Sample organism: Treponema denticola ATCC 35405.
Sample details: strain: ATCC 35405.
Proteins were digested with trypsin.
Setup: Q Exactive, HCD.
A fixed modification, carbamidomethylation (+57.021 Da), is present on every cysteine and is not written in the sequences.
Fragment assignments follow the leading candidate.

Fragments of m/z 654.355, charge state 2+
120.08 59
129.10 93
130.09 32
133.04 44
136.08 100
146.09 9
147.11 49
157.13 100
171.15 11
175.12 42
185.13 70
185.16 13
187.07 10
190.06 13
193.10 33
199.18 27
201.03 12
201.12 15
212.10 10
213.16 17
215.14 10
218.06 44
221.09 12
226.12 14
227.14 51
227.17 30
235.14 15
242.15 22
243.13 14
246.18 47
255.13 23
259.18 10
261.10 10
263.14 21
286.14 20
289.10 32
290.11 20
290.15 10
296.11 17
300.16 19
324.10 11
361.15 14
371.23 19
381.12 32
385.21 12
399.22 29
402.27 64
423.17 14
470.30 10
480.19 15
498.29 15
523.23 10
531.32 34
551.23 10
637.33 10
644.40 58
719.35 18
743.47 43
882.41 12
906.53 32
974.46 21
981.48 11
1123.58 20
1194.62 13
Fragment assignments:
m/z 147.11: y(1) +K
m/z 246.18: y(2) +V
m/z 402.27: y(4) +GV
m/z 531.32: y(5) +E
m/z 644.40: y(6) +L
m/z 743.47: y(7) +V
m/z 906.53: y(8) +Y
m/z 1123.58: y(10) +GC
m/z 1194.62: y(11) +A
m/z 185.13: b(2) +IA
m/z 242.15: b(3) +G
m/z 129.10: y(1)-H2O
m/z 130.09: y(1)-NH3
m/z 157.13: a(2)
m/z 286.14: int EGV
m/z 289.10: int AGC
m/z 300.16: int LEG
m/z 381.12: int GCY
m/z 385.21: int EGVV
m/z 399.22: int VLEG
m/z 423.17: int CYV
m/z 480.19: int GCYV
m/z 133.04: immonium C(cam)
m/z 136.08: immonium Y
Possible peptides:
1. IAGCYVLEGVVK (prob. 0.99)
Chemical formula: C59H98N14O17S
Theoretical neutral mass: 1306.6955 Da
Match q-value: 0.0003
Precursor neutral mass: 1306.695 Da